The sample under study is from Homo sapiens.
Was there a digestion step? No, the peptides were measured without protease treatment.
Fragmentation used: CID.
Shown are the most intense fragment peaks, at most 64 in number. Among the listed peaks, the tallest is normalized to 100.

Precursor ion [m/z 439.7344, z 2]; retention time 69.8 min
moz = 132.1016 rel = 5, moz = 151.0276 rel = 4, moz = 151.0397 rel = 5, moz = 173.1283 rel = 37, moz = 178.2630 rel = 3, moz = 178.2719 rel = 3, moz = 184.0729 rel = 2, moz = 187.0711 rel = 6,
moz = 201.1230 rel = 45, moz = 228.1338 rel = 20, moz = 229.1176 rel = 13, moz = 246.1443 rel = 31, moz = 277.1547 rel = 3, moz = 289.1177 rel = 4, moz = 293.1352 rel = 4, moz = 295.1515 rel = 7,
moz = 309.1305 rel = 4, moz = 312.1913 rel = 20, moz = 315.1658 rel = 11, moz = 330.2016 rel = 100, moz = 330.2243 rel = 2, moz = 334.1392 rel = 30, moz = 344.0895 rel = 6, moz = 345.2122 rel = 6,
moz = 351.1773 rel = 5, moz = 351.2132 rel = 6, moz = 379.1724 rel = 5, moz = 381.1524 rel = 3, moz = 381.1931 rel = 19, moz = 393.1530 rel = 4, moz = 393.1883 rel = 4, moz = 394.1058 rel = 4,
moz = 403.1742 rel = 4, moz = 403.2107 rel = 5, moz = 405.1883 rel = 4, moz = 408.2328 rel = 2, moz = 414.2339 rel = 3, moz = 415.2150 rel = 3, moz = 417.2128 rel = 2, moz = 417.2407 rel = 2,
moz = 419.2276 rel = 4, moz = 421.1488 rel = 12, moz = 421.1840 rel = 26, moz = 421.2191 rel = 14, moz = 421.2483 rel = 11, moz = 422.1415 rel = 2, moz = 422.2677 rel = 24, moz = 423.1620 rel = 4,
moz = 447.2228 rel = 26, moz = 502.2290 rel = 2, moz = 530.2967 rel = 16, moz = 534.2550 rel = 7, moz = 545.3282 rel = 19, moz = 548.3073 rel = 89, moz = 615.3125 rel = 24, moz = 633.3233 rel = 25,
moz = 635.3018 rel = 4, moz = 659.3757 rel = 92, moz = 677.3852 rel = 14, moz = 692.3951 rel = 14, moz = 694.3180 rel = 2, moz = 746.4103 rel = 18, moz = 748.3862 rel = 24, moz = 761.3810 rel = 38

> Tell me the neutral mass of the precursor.
First m/z − 1.00728, then × 2: 877.454 Da.

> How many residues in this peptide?
Number of residues: 8.

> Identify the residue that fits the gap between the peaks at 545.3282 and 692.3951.
The difference is 147.0669, which corresponds to phenylalanine (F), residue mass 147.0684.

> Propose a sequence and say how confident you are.
#1 DAFISVQV [99%]

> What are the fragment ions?
- b7+, 761.3810
- y2+, 246.1443
- b3+, 334.1392
- b4+, 447.2228
- b6+, 633.3233
- b6-H2O+, 615.3125
- y2-H2O+, 228.1338
- y5+, 545.3282
- y7-NH3+, 746.4103
- y6+, 692.3951
- y2-NH3+, 229.1176
- int. SVQ, 315.1658
- b5+, 534.2550
- y3+, 345.2122
- b2+, 187.0711
- a4+, 419.2276
- y4-H2O+, 414.2339
- y4-NH3+, 415.2150

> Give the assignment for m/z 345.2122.
m/z 345.2122 is assigned as y3+, that is, the last 3 residues (VQV), charge 1+.

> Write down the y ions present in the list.
y2, y3, y5 and y6.

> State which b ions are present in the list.
b2, b3, b4, b5, b6 and b7.